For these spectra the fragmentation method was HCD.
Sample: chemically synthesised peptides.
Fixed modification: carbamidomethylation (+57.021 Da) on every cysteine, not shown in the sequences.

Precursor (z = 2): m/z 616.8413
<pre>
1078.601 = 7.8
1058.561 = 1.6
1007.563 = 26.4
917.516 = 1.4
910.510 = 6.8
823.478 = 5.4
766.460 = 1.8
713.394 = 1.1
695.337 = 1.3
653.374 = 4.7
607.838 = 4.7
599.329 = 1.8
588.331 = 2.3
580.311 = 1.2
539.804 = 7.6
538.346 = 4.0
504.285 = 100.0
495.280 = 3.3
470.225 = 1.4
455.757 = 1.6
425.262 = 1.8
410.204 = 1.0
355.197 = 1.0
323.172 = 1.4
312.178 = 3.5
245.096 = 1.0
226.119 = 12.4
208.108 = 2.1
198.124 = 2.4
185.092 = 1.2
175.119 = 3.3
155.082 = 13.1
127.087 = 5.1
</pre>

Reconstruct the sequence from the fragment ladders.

Precursor: m/z 616.8413; charge: 2+; neutral mass: 1231.668 Da.

y ladder, starting at 19.018 for water plus a proton, read from the C-terminus:
y1 175.119: +156.101 = R
y2 312.178: +137.059 = H
y3 425.262: +113.084 = L/I
y4 538.346: +113.084 = L/I
y5 653.374: +115.028 = D
y6 766.460: +113.086 = L/I
y7 823.478: +57.018 = G
y8 910.510: +87.032 = S
y9 1007.563: +97.053 = P
y10 1078.601: +71.038 = A
Final y -> MH+: 154.07 = a gap consistent with G + P

In the b series, reading runs from the N-terminus and begins at a proton (1.007):
b2 155.082: +154.075 = a gap consistent with G + P
b3 226.119: +71.037 = A
b4 323.172: +97.053 = P
b5 410.204: +87.032 = S
b7 580.311: +170.107 = a gap consistent with A + V, or G + L/I
b8 695.337: +115.026 = D
b ion 1058.561: +363.224 = a stretch that the mass alone does not identify
MH+ - H2O - last b ion: 156.10 = R

Sequence with mass gaps: {154.075}APSGLDLLHR. Mass does not tell L from I, so L stands for either.

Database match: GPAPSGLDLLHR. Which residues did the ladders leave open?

- GP: calculated 154.074, observed 154.075
Calculated mass 1231.667 Da; observed 1231.668 Da.

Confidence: almost certain, 99%
Explained peaks: 127.09 a2, 155.08 b2, 175.12 y1, 185.09 internal PS, 198.12 a3, 208.11 b3-H2O, 226.12 b3, 312.18 y2, 323.17 b4, 355.20 internal PSGL, 410.20 b5, 425.26 y3, 455.76 y8^2, 470.23 internal PSGLD, 495.28 y9-H2O^2, 504.29 y9^2, 538.35 y4, 539.80 y10^2, 580.31 b7, 588.33 y11^2, 607.84 parent-H2O^2, 653.37 y5, 695.34 b8, 766.46 y6, 823.48 y7, 910.51 y8, 1007.56 y9, 1058.56 b11, 1078.60 y10